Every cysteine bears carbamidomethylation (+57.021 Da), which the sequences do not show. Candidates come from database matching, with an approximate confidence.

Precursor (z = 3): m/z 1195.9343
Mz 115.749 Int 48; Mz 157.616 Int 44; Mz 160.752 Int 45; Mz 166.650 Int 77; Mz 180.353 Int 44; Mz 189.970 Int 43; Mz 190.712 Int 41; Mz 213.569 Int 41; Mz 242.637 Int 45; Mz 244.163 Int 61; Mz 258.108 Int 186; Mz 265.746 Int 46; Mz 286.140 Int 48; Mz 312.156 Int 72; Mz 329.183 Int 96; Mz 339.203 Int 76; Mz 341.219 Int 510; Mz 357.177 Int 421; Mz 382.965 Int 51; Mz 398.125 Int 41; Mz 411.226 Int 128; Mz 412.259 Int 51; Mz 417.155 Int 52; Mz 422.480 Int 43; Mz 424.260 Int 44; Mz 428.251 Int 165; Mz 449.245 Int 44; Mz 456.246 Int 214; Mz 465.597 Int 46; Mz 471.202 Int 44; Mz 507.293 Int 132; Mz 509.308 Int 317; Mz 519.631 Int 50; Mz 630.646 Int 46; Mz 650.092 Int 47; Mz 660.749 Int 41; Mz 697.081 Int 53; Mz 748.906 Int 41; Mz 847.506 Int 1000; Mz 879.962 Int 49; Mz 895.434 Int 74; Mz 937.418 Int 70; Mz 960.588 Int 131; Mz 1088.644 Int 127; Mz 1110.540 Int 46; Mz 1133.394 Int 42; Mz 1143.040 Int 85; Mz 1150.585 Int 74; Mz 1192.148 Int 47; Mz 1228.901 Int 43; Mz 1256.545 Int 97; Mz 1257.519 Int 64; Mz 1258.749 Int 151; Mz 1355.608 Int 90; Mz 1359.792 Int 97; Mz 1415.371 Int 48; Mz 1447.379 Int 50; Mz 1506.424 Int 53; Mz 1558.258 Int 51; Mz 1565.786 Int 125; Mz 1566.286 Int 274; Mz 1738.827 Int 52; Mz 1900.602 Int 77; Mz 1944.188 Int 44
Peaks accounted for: {"y2": 244.16, "y3": 341.22, "y4": 412.26, "y5": 509.31, "y8": 847.51, "y8++": 424.26, "y9": 960.59, "y10": 1088.64, "y12": 1258.75, "y13": 1359.79, "b9": 895.43, "y16-NH3++": 879.96, "internal-GEV": 286.14, "internal-QIP": 339.20, "internal-CQQ": 417.16, "internal-PQLPA": 507.29}
First choice: [Carbamyl]-AGEVVPPAMYQFSQYVCQQTGLQIPQLPAPPK, probability 0.90
Theoretical neutral mass: 3584.7796 Da | Mass error: +0.4 ppm | Intensity explained: 44% | Bond coverage: 10 of 31 | From protein: MICOS complex subunit MIC13 (MICOS13, Q5XKP0) | Position in protein: 44-75 | Organism: Homo sapiens | Measured neutral mass: 3584.781 Da

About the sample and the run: The material is from Homo sapiens. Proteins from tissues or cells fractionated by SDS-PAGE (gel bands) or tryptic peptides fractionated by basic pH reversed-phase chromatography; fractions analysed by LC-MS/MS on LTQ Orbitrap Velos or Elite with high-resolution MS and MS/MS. The sample: clinical group: histologically normal; time: adult; material: heart; extract: SDS-PAGE gel protein fractionation; method: gel fractionation, LTQ Orbitrap Velos; fraction: 24. The peptides come from proteins digested with trypsin. Tandem mass spectra were obtained by HCD.